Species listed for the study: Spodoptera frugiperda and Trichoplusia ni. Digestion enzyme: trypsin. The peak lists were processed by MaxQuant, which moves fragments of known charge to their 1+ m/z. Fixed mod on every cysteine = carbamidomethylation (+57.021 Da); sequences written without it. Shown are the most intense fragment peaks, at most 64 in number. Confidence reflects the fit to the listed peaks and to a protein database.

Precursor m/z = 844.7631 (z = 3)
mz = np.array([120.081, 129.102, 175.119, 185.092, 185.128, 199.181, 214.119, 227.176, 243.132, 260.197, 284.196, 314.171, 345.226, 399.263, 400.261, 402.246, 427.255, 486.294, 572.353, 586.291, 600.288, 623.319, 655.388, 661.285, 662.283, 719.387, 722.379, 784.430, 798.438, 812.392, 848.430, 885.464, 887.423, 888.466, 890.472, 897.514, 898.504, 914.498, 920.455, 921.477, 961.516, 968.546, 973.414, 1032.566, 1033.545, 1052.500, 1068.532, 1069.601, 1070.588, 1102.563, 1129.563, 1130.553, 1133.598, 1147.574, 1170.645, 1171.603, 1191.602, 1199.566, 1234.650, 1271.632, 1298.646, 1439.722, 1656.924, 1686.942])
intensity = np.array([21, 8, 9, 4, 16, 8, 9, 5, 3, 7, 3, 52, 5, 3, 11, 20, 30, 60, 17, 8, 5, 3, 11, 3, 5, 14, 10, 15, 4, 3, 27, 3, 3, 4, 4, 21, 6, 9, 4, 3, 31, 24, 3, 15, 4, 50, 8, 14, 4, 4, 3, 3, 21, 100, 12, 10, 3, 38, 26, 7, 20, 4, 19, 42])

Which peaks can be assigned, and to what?
120.081 = immonium F | 175.119 = y1 | 199.181 = a2 | 227.176 = b2 | 314.171 = int. ALE | 345.226 = y3 | 402.246 = y4 | 572.353 = y6 | 600.288 = b12²⁺ | 623.319 = b6 | 655.388 = y7-CH4SO | 719.387 = y7 | 722.379 = b7 | 784.430 = y8-CH4SO | 848.430 = y8 | 897.514 = y9-CH4SO | 920.455 = b9-H2O | 961.516 = y9 | 1052.500 = b11 | 1069.601 = y11-CH4SO | 1133.598 = y11 | 1170.645 = y12-CH4SO | 1199.566 = b12 | 1234.650 = y12 | 1298.646 = b13

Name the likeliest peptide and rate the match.
LLSGHDVSEGGFVTTALEM(+15.99)GIGGIR
Probability correct: 99%

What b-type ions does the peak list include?
b2, b6, b7, b11, b12 and b13.

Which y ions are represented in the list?
y1, y3, y4, y6, y7, y8, y9, y11 and y12.

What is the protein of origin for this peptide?
Phosphoribosylformylglycinamidine synthase (LOC113502690, A0A7E5WHE2, Trichoplusia ni), residues 955 to 979; the same sequence is also encoded elsewhere (other genes: 1).

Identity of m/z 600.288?
m/z 600.288 is b12²⁺: the first 12 residues (LLSGHDVSEGGF), charge 2+.